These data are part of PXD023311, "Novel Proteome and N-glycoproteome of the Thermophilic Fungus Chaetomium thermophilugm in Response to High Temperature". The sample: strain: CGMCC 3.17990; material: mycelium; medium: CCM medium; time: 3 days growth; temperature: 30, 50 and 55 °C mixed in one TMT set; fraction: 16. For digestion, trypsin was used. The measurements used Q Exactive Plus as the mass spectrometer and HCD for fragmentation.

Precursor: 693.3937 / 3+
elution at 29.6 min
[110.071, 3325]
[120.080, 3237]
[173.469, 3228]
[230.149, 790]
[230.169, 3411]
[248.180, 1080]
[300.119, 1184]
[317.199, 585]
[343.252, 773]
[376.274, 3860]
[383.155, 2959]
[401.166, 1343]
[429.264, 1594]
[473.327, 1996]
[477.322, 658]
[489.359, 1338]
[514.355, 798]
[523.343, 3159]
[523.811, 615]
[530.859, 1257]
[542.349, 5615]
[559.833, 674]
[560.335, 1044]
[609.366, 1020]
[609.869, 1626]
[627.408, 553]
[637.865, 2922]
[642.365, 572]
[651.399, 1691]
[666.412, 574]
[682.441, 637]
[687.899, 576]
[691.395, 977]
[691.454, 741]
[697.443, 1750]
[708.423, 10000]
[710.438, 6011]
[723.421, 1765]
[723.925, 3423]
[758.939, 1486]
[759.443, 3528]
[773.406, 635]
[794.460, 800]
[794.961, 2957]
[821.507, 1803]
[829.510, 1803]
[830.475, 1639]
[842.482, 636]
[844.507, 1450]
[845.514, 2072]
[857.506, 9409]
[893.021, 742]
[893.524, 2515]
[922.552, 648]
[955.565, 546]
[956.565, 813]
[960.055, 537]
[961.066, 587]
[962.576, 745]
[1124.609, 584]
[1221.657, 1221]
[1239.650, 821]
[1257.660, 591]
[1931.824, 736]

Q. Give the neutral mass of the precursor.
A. 2077.159 Da, from (m/z − 1.00728) × 3.

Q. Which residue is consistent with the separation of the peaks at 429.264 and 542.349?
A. Here the gap is 113.085, a match for leucine or isoleucine (L/I) with its residue mass of 113.084.

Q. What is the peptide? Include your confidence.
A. {"(tmt)-AQIPAFPSDTIGQFK(tmt)": 0.99}

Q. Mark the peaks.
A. 120.080: imm. F | 230.169: intact tag | 300.119: internal-PSD | 376.274: y(1)+ | 401.166: internal-PSDT | 429.264: b(2)+ | 514.355: a(3)+ | 523.343: y(2)+ | 542.349: b(3)+ | 651.399: y(3)+ | 682.441: a(5)+ | 691.395: y(4)-NH3+ | 708.423: y(4)+ | 710.438: b(5)+ | 821.507: y(5)+ | 829.510: a(6)+ | 857.506: b(6)+ | 922.552: y(6)+ | 1124.609: y(8)+ | 1221.657: y(9)+ | 1239.650: b(10)-H2O+ | 1257.660: b(10)+

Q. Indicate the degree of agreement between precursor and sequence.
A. From the calculated m/z, 693.3944, an error of -1.0 ppm follows.